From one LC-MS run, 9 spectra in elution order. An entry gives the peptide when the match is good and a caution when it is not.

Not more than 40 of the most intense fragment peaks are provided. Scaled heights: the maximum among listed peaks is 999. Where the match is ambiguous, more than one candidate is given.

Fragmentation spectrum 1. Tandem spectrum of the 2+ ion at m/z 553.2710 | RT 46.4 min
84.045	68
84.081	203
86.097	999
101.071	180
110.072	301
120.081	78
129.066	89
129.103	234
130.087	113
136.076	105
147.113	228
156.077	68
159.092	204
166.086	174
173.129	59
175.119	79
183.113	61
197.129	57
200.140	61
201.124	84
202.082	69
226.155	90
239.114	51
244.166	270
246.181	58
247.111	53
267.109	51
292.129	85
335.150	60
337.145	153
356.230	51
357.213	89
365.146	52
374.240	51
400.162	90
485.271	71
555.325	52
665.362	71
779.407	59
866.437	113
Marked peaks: y1 (147.113) | y2 (244.166) | b2 (247.111) | y1-H2O (129.103) | y1-NH3 (130.087) | y2-H2O (226.155) | b2-CH4SO (183.113) | immonium E-H2O (84.045) | immonium K-NH3 (84.081) | immonium L/I (86.097)
Proposed peptide: VM[+15.9949]VIC[+57.0215]ENPK
Match confidence: good

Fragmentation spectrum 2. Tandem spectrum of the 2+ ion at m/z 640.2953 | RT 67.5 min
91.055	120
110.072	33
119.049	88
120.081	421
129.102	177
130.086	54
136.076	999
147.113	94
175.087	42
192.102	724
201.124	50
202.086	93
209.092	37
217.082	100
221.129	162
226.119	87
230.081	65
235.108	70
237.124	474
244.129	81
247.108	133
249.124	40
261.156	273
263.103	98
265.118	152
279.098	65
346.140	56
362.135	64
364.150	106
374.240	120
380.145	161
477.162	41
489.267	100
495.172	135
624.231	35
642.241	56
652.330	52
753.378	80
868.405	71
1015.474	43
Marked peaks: y1 (147.113) | y2 (261.156) | y4 (489.267) | y5 (652.330) | y7 (868.405) | y8 (1015.474) | b2 (265.118) | y1-H2O (129.102) | y1-NH3 (130.086) | y2-NH3 (244.129) | b2-H2O (247.108) | a2 (237.124) | int. TD (217.082) | int. TF-CO (221.129) | int. TF (249.124) | int. DY (279.098) | int. FTD-H2O (346.140) | int. TDY-H2O (362.135) | int. FTD (364.150) | int. TDY (380.145) | immonium F (120.081) | immonium Y (136.076)
Proposed peptide: YTFTDYIDNK
Match confidence: firm

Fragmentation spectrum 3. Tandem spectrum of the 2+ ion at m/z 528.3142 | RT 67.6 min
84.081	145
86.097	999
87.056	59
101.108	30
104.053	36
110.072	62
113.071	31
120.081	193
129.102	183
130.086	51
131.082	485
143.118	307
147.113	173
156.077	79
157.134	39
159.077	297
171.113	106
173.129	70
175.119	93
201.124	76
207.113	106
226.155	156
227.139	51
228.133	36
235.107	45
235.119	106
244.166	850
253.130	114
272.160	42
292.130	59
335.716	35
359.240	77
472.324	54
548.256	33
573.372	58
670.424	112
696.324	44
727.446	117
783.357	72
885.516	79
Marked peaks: y1 (175.119) | y3 (359.240) | y4 (472.324) | y5 (573.372) | y6 (670.424) | y6++ (335.716) | y7 (727.446) | y9 (885.516) | b2 (171.113) | b3 (228.133) | a2 (143.118) | int. LGT (272.160) | immonium L/I (86.097)
Proposed peptide: GLGTGPTIALR
Match confidence: firm

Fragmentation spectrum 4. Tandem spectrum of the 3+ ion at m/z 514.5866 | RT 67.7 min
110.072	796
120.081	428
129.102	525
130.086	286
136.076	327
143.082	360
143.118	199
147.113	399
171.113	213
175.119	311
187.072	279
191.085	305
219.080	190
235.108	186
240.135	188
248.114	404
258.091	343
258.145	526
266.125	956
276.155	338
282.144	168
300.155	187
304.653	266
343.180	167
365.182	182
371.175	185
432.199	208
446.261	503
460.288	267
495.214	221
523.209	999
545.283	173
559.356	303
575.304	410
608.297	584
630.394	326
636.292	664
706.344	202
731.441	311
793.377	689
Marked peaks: y1 (147.113) | y2 (276.155) | y4 (446.261) | y5 (575.304) | y6 (706.344) | y7 (793.377) | b3 (266.125) | b5 (523.209) | b6 (636.292) | y1-H2O (129.102) | y1-NH3 (130.086) | y2-H2O (258.145) | b3-H2O (248.114) | a5 (495.214) | a6 (608.297) | int. GL-CO (143.118) | int. GL (171.113) | int. EG (187.072) | int. SM-CO (191.085) | int. SM (219.080) | int. PC[+57.0215] (258.091) | int. EGL-H2O (282.144) | int. EGL (300.155) | int. PC[+57.0215]I (371.175) | immonium H (110.072)
Proposed peptide: GAHPC[+57.0215]IISMEGLEK
Match confidence: firm

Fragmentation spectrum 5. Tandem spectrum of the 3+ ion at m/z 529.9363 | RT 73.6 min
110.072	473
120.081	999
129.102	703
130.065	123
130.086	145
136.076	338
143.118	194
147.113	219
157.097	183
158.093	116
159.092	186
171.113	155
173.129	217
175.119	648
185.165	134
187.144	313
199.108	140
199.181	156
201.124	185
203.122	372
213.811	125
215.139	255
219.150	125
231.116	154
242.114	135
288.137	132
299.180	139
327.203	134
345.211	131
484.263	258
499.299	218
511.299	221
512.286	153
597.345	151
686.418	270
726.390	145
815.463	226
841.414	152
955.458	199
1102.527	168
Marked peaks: y1 (175.119) | y4 (484.263) | y5 (597.345) | y5++ (299.180) | y6 (726.390) | y7 (841.414) | y8 (955.458) | y9 (1102.527) | b2 (157.097) | b3 (288.137) | y1-NH3 (158.093) | a2 (129.102) | int. VM-CO (203.122) | int. VM (231.116) | immonium H (110.072) | immonium F (120.081)
Proposed peptide: GVMVVFNDEIHTAR
Match confidence: firm

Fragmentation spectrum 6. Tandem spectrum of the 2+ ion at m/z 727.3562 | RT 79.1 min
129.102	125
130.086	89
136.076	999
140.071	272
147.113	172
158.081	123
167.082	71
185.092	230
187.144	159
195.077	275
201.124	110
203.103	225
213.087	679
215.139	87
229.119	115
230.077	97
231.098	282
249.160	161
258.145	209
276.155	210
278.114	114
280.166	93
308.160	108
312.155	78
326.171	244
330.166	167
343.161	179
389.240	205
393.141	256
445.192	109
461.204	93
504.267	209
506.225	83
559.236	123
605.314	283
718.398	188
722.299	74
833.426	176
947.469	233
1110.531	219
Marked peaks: y1 (147.113) | y2 (276.155) | y3 (389.240) | y4 (504.267) | y5 (605.314) | y6 (718.398) | y7 (833.426) | y8 (947.469) | y9 (1110.531) | b2 (231.098) | y1-H2O (129.102) | y1-NH3 (130.086) | y2-H2O (258.145) | b2-H2O (213.087) | b3-H2O (326.171) | a2 (203.103) | int. TI-CO (187.144) | int. DL-CO (201.124) | int. TI (215.139) | int. DL (229.119) | int. ND (230.077) | int. YN (278.114) | int. DLT-H2O (312.155) | int. DLT (330.166) | int. NDL (343.161) | int. YND (393.141) | int. DLTD (445.192) | int. IYND (506.225) | immonium Y (136.076)
Proposed peptide: ETIYNDLTDIEK
Match confidence: firm

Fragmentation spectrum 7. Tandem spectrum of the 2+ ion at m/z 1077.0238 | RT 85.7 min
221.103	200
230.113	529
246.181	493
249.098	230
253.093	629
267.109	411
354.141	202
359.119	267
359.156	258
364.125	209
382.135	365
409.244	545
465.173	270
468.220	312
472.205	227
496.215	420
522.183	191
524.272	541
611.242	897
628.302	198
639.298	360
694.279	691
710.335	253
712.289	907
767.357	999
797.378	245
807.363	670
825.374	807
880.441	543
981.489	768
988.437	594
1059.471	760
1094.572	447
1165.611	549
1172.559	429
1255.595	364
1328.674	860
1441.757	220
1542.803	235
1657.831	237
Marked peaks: y2 (246.181) | y3 (409.244) | y4 (524.272) | y5 (639.298) | y6 (710.335) | y7 (767.357) | y8 (880.441) | y9 (981.489) | y10 (1094.572) | y11 (1165.611) | y12 (1328.674) | y13 (1441.757) | y14 (1542.803) | y15 (1657.831) | b2 (230.113) | b3 (359.156) | b4 (496.215) | b5 (611.242) | b6 (712.289) | b7 (825.374) | b8 (988.437) | b9 (1059.471) | b10 (1172.559) | b6-H2O (694.279) | b7-H2O (807.363) | b11-H2O (1255.595) | b11-H2O++ (628.302) | a4 (468.220) | a7 (797.378) | int. EH-H2O (249.098) | int. HD (253.093) | int. EH (267.109) | int. HDT (354.141) | int. GADD (359.119) | int. EHD-H2O (364.125) | int. EHD (382.135)
Proposed peptide: TQEHDTIYALTLGADDYVK
Match confidence: firm

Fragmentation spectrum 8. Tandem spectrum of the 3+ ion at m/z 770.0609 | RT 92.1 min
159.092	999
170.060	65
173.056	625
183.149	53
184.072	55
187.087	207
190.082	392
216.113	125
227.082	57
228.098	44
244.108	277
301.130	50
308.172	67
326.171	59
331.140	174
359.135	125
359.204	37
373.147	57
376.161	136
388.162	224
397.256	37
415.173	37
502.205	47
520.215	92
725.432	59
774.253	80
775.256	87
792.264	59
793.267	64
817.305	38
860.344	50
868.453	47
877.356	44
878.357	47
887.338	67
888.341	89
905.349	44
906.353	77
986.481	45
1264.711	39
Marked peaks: y3 (397.256) | y7 (868.453) | b3 (308.172) | b9 (986.481)
Proposed peptide: GLHMLTFEGINNINDIEHLK
Match confidence: tentative

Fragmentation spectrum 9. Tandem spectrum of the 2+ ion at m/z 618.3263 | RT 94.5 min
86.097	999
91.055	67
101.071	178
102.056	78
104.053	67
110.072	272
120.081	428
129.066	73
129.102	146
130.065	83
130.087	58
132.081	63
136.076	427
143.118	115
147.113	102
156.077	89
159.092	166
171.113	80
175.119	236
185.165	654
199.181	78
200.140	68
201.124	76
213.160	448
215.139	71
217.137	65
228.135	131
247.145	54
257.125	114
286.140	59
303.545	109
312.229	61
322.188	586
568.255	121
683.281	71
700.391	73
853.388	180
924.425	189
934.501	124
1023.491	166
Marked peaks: y1 (175.119) | y2 (322.188) | y4 (568.255) | y5 (683.281) | y7 (853.388) | y8 (924.425) | y9 (1023.491) | b2 (213.160) | b3 (312.229) | a2 (185.165) | int. AG-CO (101.071) | int. AG (129.066) | int. VA-CO (143.118) | int. VA (171.113) | int. VAG (228.135) | int. GLD (286.140) | immonium L/I (86.097) | immonium M (104.053) | immonium F (120.081)
Proposed peptide: VIVAGLDMDFR
Match confidence: firm

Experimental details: organism=Staphylococcus aureus. Sample details: strain: SA191REV (sequence type 239); material: cells; medium: LB. The enzyme used for digestion was trypsin. The peptides were measured on Q Exactive HF.